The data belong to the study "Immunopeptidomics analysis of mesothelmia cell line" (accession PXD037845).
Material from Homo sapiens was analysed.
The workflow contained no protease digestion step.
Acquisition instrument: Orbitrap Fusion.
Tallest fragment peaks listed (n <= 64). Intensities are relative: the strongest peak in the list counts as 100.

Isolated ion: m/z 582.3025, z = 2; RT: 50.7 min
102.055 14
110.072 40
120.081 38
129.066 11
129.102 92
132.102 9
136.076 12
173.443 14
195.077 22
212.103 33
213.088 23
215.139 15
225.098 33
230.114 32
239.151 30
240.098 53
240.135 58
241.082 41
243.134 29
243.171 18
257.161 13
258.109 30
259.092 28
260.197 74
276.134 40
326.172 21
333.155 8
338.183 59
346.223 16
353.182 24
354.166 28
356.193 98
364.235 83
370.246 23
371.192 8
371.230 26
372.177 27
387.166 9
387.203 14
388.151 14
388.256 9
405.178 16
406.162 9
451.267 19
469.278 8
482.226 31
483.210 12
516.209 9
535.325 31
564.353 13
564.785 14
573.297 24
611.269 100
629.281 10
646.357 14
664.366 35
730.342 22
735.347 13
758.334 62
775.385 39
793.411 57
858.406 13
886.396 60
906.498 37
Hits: {"QEIEEFQKL": "99%"}
Modified residues: none
Elemental formula: C52H82N12O18
Monoisotopic mass: 1162.5870 Da
Share of listed intensity explained: 57%
Taxon: Homo sapiens
Neutral mass: 1162.590 Da
Peaks accounted for: 102.055 immonium E; 120.081 immonium F; 132.102 y1; 215.139 internal EI-CO; 230.114 a2; 240.098 b2-H2O; 241.082 b2-NH3; 243.134 internal EI; 243.171 y2-NH3; 257.161 internal QK; 258.109 b2; 259.092 internal EE; 260.197 y2; 276.134 internal FQ; 353.182 b3-H2O; 354.166 b3-NH3; 370.246 y3-H2O; 371.192 b3; 371.230 y3-NH3; 372.177 internal EIE; 387.166 internal EFQ-H2O; 388.151 internal EEF-H2O; 388.256 y3; 405.178 internal EFQ; 406.162 internal EEF; 482.226 b4-H2O; 483.210 b4-NH3; 535.325 y4; 573.297 p-H2O++; 611.269 b5-H2O; 629.281 b5; 646.357 y5-H2O; 664.366 y5; 758.334 b6-H2O; 793.411 y6; 886.396 b7-H2O; 906.498 y7